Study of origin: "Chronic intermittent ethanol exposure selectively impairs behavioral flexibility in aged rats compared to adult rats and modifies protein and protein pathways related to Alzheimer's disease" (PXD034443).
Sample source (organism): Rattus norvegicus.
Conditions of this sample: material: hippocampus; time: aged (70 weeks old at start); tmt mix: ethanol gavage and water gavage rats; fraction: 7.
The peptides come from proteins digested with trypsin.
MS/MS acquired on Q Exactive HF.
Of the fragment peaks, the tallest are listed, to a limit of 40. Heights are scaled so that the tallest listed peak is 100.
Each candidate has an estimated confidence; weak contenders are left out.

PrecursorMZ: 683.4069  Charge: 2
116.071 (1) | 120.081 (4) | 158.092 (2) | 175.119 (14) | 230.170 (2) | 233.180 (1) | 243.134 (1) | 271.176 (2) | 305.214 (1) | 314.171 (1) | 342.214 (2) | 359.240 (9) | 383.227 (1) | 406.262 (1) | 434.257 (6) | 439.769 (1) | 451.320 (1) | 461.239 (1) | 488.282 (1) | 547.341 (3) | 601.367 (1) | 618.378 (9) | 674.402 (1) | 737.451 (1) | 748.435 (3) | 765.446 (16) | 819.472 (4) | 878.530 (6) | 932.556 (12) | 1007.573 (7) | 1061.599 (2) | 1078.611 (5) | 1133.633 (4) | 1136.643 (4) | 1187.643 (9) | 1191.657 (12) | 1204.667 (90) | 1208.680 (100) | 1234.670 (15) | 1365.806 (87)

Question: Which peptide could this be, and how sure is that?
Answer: (+304.21)-ELAFLEALR
P(correct): 0.99
Next best: none found

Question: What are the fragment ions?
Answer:
- 120.081: immonium F
- 158.092: y1-NH3
- 175.119: y1
- 271.176: y2-NH3
- 305.214: cleaved tag
- 314.171: internal LEA
- 342.214: y3-NH3
- 359.240: y3
- 406.262: a1
- 434.257: b1
- 461.239: internal AFLE
- 488.282: y4
- 547.341: b2
- 601.367: y5
- 618.378: b3
- 674.402: parent-H2O²⁺
- 737.451: a4
- 748.435: y6
- 765.446: b4
- 819.472: y7
- 878.530: b5
- 932.556: y8
- 1007.573: b6
- 1078.611: b7
- 1365.806: parent

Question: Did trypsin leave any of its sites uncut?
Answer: The peptide contains none.

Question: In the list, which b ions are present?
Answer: b1, b2, b3, b4, b5, b6 and b7.

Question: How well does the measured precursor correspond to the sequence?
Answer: Error +0.3 ppm vs. calculated m/z 683.4067.